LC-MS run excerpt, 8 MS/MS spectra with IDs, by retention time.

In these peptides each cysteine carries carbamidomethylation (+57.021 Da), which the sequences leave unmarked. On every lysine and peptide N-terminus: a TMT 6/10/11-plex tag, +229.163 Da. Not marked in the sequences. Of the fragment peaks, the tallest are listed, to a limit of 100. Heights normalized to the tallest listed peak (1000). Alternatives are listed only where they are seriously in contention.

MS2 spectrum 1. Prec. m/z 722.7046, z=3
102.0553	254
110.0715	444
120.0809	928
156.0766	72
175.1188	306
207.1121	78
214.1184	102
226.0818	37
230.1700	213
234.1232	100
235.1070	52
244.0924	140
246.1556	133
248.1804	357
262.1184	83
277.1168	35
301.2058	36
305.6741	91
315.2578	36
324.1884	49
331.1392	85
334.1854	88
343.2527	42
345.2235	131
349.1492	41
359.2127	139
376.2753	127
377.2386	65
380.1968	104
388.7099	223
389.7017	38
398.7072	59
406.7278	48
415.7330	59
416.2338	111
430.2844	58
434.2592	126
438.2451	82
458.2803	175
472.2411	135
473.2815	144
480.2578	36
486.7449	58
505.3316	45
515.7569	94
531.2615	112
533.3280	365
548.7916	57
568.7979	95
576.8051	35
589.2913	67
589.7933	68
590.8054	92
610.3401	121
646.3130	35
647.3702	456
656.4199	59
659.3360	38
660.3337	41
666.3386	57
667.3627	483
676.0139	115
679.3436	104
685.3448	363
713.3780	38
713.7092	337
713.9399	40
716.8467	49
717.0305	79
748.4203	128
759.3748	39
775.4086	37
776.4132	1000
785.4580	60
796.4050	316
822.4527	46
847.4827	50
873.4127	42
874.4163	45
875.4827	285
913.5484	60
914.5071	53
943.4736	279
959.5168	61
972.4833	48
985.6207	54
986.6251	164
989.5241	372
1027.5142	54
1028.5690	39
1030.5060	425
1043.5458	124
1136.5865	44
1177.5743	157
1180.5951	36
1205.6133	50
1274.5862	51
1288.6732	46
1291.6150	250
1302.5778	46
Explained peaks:
175.1188,y(1) +R
246.1556,y(2) +A
345.2235,y(3) +V
473.2815,y(4) +Q
610.3401,y(5) +H
305.6741,y(5)^2
667.3627,y(6) +G
334.1854,y(6)^2
796.4050,y(7) +E
398.7072,y(7)^2
943.4736,y(8) +F
472.2411,y(8)^2
1030.5060,y(9) +S
515.7569,y(9)^2
1177.5743,y(10) +F
589.2913,y(10)^2
1291.6150,y(11) +N
646.3130,y(11)^2
377.2386,b(1) +F
434.2592,b(2) +G
533.3280,b(3) +V
647.3702,b(4) +N
776.4132,b(5) +E
875.4827,b(6) +V
989.5241,b(7) +N
1136.5865,b(8) +F
389.7017,y(7)-18^2
1274.5862,y(11)-17
1205.6133,b(9)-18
505.3316,a(3)
748.4203,a(5)
847.4827,a(6)
717.0305,prec-17^3
207.1121,internal-FS-28
214.1184,internal-VN
226.0818,internal-NE-18
234.1232,internal-NF-28
235.1070,internal-FS
244.0924,internal-NE
262.1184,internal-NF
277.1168,internal-FE
331.1392,internal-NFS-18
349.1492,internal-NFS
102.0553,E immonium
110.0715,H immonium
120.0809,F immonium
230.1700,tag ion
589.7933,y(10)^2+i
Peptide matches:
- FGVNEVNFSFEGHQVAR (high, 99%)

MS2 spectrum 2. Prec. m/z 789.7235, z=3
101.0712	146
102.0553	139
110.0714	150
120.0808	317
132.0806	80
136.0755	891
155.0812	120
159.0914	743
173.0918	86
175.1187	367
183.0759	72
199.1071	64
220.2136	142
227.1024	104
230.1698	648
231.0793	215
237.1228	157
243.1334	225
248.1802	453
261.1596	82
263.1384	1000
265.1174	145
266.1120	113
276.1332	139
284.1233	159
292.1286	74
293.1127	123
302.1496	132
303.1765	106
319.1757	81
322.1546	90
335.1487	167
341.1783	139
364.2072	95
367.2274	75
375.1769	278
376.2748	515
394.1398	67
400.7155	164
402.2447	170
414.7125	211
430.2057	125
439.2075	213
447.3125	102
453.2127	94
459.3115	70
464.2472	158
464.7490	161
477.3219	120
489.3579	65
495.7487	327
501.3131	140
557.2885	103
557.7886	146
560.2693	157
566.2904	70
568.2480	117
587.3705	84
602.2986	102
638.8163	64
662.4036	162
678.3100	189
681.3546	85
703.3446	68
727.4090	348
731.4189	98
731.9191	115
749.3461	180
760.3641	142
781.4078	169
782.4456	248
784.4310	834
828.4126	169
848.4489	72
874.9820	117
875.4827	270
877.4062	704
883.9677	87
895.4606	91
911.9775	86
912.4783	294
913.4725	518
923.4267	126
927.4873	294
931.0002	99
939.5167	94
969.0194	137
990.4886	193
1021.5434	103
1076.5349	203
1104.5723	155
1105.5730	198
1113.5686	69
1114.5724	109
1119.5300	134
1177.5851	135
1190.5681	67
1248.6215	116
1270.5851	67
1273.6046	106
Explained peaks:
175.1187,y(1) +R
303.1765,y(2) +Q
402.2447,y(3) +V
501.3131,y(4) +V
727.4090,y(6) +PE
364.2072,y(6)^2
784.4310,y(7) +G
913.4725,y(8) +E
1076.5349,y(9) +Y
1177.5851,y(10) +T
1248.6215,y(11) +A
678.3100,b(3) +WM(+15.99)D
749.3461,b(4) +A
877.4062,b(5) +Q
990.4886,b(6) +L
1119.5300,b(7) +E
1190.5681,b(8) +A
895.4606,y(8)-18
1273.6046,b(9)-18
266.1120,internal-EGP-18
284.1233,internal-EGP
101.0712,Q immonium
102.0553,E immonium
136.0755,Y immonium
159.0914,W immonium
230.1698,tag ion
Peptide matches:
- WM(+15.99)DAQLEATYEGPEVVQR (high, 99%)

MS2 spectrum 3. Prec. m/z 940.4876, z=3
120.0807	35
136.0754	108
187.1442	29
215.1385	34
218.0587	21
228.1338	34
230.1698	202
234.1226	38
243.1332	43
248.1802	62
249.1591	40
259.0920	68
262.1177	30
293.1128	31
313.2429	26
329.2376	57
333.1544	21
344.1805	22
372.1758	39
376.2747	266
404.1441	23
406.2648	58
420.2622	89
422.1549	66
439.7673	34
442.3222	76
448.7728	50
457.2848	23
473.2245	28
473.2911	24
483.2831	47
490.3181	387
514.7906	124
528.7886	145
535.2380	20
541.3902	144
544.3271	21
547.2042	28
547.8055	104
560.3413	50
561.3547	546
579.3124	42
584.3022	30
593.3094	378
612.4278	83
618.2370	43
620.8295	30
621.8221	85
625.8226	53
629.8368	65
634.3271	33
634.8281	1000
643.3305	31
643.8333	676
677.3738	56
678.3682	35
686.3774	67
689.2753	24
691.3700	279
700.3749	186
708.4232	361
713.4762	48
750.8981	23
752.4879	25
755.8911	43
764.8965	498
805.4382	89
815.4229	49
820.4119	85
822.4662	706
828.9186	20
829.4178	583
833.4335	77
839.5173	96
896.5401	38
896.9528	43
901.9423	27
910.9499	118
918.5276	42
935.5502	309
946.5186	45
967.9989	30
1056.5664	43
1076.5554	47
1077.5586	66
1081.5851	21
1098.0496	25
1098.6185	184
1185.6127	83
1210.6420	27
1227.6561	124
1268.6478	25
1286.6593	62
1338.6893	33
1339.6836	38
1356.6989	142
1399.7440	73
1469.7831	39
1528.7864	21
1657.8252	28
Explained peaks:
376.2747,y(1) +K
490.3181,y(2) +N
561.3547,y(3) +A
708.4232,y(4) +F
822.4662,y(5) +N
935.5502,y(6) +I
1098.6185,y(7) +Y
1227.6561,y(8) +E
1356.6989,y(9) +E
1469.7831,y(10) +I
329.2376,b(1) +V
442.3222,b(2) +I
541.3902,b(3) +V
612.4278,b(4) +A
473.2911,y(2)-17
544.3271,y(3)-17
805.4382,y(5)-17
918.5276,y(6)-17
1081.5851,y(7)-17
1338.6893,y(9)-18
1339.6836,y(9)-17
752.4879,b(6)-64
839.5173,b(7)-64
896.5401,b(8)-64
1056.5664,b(9)-64
1185.6127,b(10)-64
1286.6593,b(11)-64
1399.7440,b(12)-64
1528.7864,b(13)-64
1657.8252,b(14)-64
333.1544,internal-NFA
344.1805,internal-ETI
372.1758,internal-IEE
404.1441,internal-EEY-18
422.1549,internal-EEY
473.2245,internal-ETIE
535.2380,internal-IEEY
120.0807,F immonium
136.0754,Y immonium
230.1698,tag ion
Peptide matches:
- VIVAM(+15.99)GSGCETIEEYINFANK (high, 99%)

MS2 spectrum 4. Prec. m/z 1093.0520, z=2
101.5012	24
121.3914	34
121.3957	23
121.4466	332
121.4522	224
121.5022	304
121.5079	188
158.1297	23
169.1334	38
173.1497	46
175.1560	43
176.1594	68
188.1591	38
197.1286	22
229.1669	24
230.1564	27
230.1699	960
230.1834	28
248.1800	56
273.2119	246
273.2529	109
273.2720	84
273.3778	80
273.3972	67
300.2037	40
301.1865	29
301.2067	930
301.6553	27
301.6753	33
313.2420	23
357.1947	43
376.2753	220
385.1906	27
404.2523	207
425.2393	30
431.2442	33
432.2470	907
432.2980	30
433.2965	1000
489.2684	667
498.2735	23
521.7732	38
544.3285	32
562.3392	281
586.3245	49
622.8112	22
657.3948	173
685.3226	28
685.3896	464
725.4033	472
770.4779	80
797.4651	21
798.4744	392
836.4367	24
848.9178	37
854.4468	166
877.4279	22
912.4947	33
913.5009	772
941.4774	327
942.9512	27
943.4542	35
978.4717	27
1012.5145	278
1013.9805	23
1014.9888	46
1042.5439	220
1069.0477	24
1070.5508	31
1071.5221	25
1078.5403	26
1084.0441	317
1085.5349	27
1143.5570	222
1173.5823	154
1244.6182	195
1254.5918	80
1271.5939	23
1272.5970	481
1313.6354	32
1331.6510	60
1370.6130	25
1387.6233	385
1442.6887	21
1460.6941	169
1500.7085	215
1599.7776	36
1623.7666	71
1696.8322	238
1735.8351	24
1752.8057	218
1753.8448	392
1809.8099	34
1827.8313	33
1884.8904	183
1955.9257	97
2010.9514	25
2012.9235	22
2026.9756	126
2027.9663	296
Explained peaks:
376.2753,y(1) +K
433.2965,y(2) +G
562.3392,y(3) +E
725.4033,y(4) +Y
854.4468,y(5) +E
941.4774,y(6) +S
1012.5145,y(7) +A
1143.5570,y(8) +M
1272.5970,y(9) +E
1387.6233,y(10) +D
1500.7085,y(11) +I
1599.7776,y(12) +V
1696.8322,y(13) +P
848.9178,y(13)^2
1753.8448,y(14) +G
877.4279,y(14)^2
1884.8904,y(15) +M
942.9512,y(15)^2
301.2067,b(1) +A
432.2470,b(2) +M
489.2684,b(3) +G
586.3245,b(4) +P
685.3896,b(5) +V
798.4744,b(6) +I
913.5009,b(7) +D
1042.5439,b(8) +E
1173.5823,b(9) +M
1244.6182,b(10) +A
1331.6510,b(11) +S
1460.6941,b(12) +E
1623.7666,b(13) +Y
1752.8057,b(14) +E
1809.8099,b(15) +G
544.3285,y(3)-18
836.4367,y(5)-18
1254.5918,y(9)-18
1735.8351,y(14)-18
1313.6354,b(11)-18
1442.6887,b(12)-18
273.2119,a(1)
404.2523,a(2)
657.3948,a(5)
770.4779,a(6)
1084.0441,prec-18^2
169.1334,internal-PV-28
197.1286,internal-PV
385.1906,internal-MGPV
425.2393,internal-PVID
685.3226,internal-PVIDEM
230.1699,tag ion
943.4542,y(15)^2+i
Peptide matches:
- AMGPVIDEMASEYEGK (high, 99%)

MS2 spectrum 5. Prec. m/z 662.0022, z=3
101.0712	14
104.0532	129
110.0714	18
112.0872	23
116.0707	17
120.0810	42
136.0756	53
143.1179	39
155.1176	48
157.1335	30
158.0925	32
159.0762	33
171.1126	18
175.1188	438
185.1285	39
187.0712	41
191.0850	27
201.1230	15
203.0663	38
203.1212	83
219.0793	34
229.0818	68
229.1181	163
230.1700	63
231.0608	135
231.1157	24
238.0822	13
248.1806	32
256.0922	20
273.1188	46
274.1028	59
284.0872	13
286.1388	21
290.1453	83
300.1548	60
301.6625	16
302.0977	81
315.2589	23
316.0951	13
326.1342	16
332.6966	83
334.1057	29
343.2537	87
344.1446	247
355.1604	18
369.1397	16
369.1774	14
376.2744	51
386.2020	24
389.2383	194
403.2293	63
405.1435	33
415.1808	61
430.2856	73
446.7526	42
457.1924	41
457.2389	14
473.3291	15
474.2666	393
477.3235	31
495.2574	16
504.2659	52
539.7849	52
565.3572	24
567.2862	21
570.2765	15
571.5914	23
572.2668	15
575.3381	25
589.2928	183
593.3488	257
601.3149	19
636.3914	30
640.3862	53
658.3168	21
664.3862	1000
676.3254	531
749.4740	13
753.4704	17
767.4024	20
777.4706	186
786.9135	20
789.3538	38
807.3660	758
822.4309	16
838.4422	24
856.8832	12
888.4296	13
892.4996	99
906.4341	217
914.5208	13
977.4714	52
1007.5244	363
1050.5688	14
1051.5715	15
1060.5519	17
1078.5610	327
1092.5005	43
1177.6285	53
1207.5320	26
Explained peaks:
175.1188,y(1) +R
290.1453,y(2) +D
403.2293,y(3) +L
474.2666,y(4) +A
589.2928,y(5) +D
676.3254,y(6) +S
807.3660,y(7) +M
906.4341,y(8) +V
977.4714,y(9) +A
1092.5005,y(10) +D
1207.5320,y(11) +D
343.2537,b(1) +I
430.2856,b(2) +S
593.3488,b(3) +Y
664.3862,b(4) +A
777.4706,b(5) +L
892.4996,b(6) +D
1007.5244,b(7) +D
1078.5610,b(8) +A
1177.6285,b(9) +V
158.0925,y(1)-17
273.1188,y(2)-17
386.2020,y(3)-17
457.2389,y(4)-17
572.2668,y(5)-17
658.3168,y(6)-18
789.3538,y(7)-18
888.4296,y(8)-18
575.3381,b(3)-18
1060.5519,b(8)-18
315.2589,a(1)
565.3572,a(3)
636.3914,a(4)
749.4740,a(5)
1050.5688,a(8)
143.1179,internal-AV-28
157.1335,internal-AL-28
159.0762,internal-DA-28
171.1126,internal-AV
185.1285,internal-AL
187.0712,internal-DA
191.0850,internal-MS-28
201.1230,internal-LD-28
203.0663,internal-SD
203.1212,internal-VM-28
219.0793,internal-MS
229.1181,internal-LD
231.0608,internal-DD
231.1157,internal-VM
256.0922,internal-SDA-18
274.1028,internal-SDA
286.1388,internal-DAV
300.1548,internal-ALD
302.0977,internal-DDA
316.0951,internal-MSD-18
334.1057,internal-MSD
344.1446,internal-LDD
405.1435,internal-MSDA
415.1808,internal-ALDD
104.0532,M immonium
112.0872,R-17 immonium
136.0756,Y immonium
230.1700,tag ion
1051.5715,a(8)+i
Peptide matches:
- ISYALDDAVMSDALDR (high, 99%)

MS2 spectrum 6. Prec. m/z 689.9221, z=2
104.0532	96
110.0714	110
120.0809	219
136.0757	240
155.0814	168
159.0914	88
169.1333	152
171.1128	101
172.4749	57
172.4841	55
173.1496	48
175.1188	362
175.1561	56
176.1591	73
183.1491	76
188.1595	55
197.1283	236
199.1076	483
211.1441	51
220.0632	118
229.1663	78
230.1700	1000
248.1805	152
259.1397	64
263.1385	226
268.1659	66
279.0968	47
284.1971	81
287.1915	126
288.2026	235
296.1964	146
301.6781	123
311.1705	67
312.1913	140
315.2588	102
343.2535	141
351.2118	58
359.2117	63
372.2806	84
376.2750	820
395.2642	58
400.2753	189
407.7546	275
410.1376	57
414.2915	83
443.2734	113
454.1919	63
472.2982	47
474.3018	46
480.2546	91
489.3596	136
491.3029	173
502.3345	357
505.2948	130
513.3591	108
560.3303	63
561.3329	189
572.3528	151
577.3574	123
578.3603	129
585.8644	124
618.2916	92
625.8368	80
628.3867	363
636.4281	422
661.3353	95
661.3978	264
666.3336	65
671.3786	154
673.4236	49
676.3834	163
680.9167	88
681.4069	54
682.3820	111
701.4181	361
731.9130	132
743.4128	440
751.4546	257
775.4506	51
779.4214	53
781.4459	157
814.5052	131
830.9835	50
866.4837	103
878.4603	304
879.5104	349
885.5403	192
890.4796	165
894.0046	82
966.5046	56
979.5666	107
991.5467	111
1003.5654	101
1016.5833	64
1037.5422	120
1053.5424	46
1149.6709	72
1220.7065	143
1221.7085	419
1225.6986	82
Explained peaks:
376.2750,y(1) +K
489.3596,y(2) +L
636.4281,y(3) +F
751.4546,y(4) +D
866.4837,y(5) +D
979.5666,y(6) +L
287.1915,b(1) +G
400.2753,b(2) +L
513.3591,b(3) +L
628.3867,b(4) +D
743.4128,b(5) +D
890.4796,b(6) +F
1003.5654,b(7) +L
372.2806,a(2)
680.9167,prec-18^2
681.4069,prec-17^2
120.0809,F immonium
230.1700,tag ion
Peptide matches:
- GLLDDFLK (high, 99%)

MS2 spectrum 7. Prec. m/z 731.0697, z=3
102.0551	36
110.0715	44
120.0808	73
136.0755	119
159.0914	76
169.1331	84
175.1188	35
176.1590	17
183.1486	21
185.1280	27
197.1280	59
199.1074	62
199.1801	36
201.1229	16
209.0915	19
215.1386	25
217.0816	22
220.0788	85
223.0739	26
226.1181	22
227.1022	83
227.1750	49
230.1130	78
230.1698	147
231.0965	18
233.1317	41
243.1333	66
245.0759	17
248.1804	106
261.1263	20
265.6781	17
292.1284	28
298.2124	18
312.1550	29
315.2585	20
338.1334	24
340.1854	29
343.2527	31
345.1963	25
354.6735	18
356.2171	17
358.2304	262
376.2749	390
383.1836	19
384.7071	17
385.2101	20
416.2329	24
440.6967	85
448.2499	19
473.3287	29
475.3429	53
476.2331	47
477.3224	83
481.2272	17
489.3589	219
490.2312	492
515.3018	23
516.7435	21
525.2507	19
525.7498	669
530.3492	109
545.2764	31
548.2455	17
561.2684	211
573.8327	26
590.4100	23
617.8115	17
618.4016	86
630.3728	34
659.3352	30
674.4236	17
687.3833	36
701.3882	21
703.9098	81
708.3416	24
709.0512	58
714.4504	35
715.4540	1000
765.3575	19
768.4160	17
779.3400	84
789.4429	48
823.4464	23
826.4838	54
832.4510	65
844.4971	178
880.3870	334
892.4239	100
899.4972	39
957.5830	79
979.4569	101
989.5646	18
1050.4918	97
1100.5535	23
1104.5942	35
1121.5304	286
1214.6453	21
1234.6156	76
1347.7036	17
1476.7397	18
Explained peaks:
376.2749,y(1) +K
489.3589,y(2) +L
618.4016,y(3) +E
715.4540,y(4) +P
358.2304,y(4)^2
844.4971,y(5) +E
957.5830,y(6) +L
416.2329,b(2) +AD
545.2764,b(3) +E
708.3416,b(4) +Y
765.3575,b(5) +G
880.3870,b(6) +D
979.4569,b(7) +V
1050.4918,b(8) +A
1121.5304,b(9) +A
1234.6156,b(10) +L
1347.7036,b(11) +L
1476.7397,b(12) +E
826.4838,y(5)-18
185.1280,internal-AL
199.1074,internal-EP-28
199.1801,internal-LL-28
209.0915,internal-EP-18
215.1386,internal-LE-28
217.0816,internal-DE-28
227.1022,internal-EP
227.1750,internal-LL
243.1333,internal-LE
245.0759,internal-DE
298.2124,internal-ALL
340.1854,internal-LEP
356.2171,internal-LLE
102.0551,E immonium
136.0755,Y immonium
230.1698,tag ion
Peptide matches:
- ADEYGDVAALLEPELK (high, 99%)
Probable second peptide in the scan: DGFDDLPVDTVDIISVSR/3 at m/z 731.38, with y(1) 175.1188, y(4) 448.2499, b(5) 779.3400, y(7) 789.4429, b(6) 892.4239, y(9) 989.5646, y(10) 1104.5942

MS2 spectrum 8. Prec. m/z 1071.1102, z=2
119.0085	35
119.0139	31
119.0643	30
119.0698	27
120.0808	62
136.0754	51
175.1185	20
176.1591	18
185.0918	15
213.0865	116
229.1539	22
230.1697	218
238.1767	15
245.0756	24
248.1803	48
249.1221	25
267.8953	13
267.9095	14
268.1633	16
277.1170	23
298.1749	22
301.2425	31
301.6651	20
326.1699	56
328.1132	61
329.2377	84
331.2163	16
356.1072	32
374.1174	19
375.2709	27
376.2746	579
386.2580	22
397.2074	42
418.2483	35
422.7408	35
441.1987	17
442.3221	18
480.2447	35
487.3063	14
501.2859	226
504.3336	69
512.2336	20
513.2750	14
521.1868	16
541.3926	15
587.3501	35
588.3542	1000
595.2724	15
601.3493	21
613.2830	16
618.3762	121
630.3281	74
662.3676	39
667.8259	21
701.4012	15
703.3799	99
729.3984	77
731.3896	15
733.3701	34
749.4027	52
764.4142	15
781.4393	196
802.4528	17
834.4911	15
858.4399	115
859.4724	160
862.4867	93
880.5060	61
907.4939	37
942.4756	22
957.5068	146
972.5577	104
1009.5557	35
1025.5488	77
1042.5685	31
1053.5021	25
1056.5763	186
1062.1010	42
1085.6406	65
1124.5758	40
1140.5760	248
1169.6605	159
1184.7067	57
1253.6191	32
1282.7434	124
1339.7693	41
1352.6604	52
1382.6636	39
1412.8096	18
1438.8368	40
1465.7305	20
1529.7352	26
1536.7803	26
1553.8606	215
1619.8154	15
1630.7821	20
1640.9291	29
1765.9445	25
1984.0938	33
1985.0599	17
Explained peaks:
376.2746,y(1) +K
588.3542,y(3) +PD
703.3799,y(4) +D
802.4528,y(5) +V
859.4724,y(6) +G
972.5577,y(7) +L
1085.6406,y(8) +I
1184.7067,y(9) +V
1412.8096,y(11) +EV
1640.9291,y(13) +EV
329.2377,b(1) +V
386.2580,b(2) +G
501.2859,b(3) +D
630.3281,b(4) +E
729.3984,b(5) +V
858.4399,b(6) +E
957.5068,b(7) +V
1056.5763,b(8) +V
1169.6605,b(9) +I
1282.7434,b(10) +L
1339.7693,b(11) +G
1438.8368,b(12) +V
1553.8606,b(13) +D
1765.9445,b(15) +PD
301.2425,a(1)
701.4012,a(5)
1062.1010,prec-18^2
185.0918,internal-DP-28
213.0865,internal-DP
245.0756,internal-DE
328.1132,internal-DPD
230.1697,tag ion
Peptide matches:
- VGDEVEVVILGVDPDK (high, 99%)

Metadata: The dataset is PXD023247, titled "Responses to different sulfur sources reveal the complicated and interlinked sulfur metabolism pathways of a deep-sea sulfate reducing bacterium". Sampled organism(s): Oceanidesulfovibrio marinus. Conditions of this sample: run type: fraction series; strain: CS1; material: cells. Protease used: trypsin. Fragmentation was carried out by HCD, with Q Exactive Plus as the instrument.